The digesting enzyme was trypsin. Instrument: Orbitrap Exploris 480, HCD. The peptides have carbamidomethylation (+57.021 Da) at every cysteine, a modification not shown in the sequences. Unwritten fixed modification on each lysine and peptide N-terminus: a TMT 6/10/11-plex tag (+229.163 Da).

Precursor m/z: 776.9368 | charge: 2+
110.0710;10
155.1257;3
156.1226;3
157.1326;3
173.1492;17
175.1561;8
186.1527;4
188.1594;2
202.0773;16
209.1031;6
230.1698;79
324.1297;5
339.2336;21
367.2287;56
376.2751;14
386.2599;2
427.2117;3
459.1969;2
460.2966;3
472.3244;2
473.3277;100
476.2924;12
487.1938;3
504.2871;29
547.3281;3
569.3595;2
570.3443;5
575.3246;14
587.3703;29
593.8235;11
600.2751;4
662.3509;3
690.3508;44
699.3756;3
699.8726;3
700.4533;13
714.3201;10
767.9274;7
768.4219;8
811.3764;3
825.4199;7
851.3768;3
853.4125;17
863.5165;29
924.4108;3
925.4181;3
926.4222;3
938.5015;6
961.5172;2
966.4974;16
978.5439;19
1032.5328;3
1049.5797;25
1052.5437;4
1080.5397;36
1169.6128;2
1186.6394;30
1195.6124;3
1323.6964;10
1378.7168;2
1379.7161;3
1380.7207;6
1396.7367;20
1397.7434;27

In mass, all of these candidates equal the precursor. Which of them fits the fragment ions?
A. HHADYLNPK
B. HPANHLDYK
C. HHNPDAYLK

Chosen: A (HHADYLNPK). Matching b and y ions: 17 for A, 4 for B and 6 for C.

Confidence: confident
Assigned peaks: 376.2751 [y1 +K], 473.3277 [y2 +P], 587.3703 [y3 +N], 700.4533 [y4 +L], 863.5165 [y5 +Y], 978.5439 [y6 +D], 1049.5797 [y7 +A], 1186.6394 [y8 +H], 593.8235 [y8^2], 367.2287 [b1 +H], 504.2871 [b2 +H], 575.3246 [b3 +A], 690.3508 [b4 +D], 853.4125 [b5 +Y], 427.2117 [b5^2], 966.4974 [b6 +L], 1080.5397 [b7 +N], 569.3595 [y3-H2O], 570.3443 [y3-NH3], 961.5172 [y6-NH3], 1169.6128 [y8-NH3], 339.2336 [a1], 476.2924 [a2], 547.3281 [a3], 825.4199 [a5], 938.5015 [a6], 1052.5437 [a7], 767.9274 [prec-H2O^2], 768.4219 [prec-NH3^2], 209.1031 [internal HA], 324.1297 [internal HAD], 487.1938 [internal HADY], 110.0710 [imm. H], 230.1698 [tag ion]